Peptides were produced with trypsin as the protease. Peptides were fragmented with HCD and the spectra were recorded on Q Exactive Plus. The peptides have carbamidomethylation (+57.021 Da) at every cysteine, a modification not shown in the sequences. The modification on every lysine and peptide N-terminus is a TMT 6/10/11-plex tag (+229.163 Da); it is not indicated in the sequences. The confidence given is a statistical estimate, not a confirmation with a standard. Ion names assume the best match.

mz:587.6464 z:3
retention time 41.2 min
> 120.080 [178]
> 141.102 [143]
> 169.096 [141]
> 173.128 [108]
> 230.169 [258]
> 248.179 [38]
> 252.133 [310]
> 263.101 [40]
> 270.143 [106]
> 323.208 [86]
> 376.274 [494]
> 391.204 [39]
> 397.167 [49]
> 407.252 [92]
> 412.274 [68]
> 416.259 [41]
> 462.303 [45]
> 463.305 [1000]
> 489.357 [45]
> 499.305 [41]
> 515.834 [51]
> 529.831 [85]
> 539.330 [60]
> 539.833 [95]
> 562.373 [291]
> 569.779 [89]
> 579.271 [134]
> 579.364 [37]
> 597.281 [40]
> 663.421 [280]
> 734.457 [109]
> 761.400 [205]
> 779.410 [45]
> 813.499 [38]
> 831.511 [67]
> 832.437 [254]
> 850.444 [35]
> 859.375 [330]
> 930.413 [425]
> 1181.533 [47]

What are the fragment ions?
376.274 y1, 463.305 y2, 562.373 y3, 663.421 y4, 734.457 y5, 831.511 y6, 416.259 y6²⁺, 397.167 b1, 597.281 b3, 859.375 b5, 930.413 b6, 323.208 y4-H2O²⁺, 813.499 y6-H2O, 407.252 y6-H2O²⁺, 412.274 b2-H3PO4, 499.305 b3-H3PO4, 579.271 b3-H2O, 761.400 b5-H3PO4, 832.437 b6-H3PO4, 1181.533 b9-H2O, 141.102 int AP-CO, 169.096 int AP, 252.133 int PAT-H2O, 263.101 int FD, 270.143 int PAT, 120.080 immonium F, 230.169 intact tag

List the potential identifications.
S(ph)LSFDAPATVSK
Probability correct: 98%
Could also be: nothing close

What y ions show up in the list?
y1, y2, y3, y4, y5 and y6.

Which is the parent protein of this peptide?
Carbohydrate-responsive element-binding protein-like (mlxipl, A0A0R5P9V6), residues 575 to 586.

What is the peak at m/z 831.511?
mz=831.511; ion=y6; description=the last 6 residues (PATVSK), charge 1+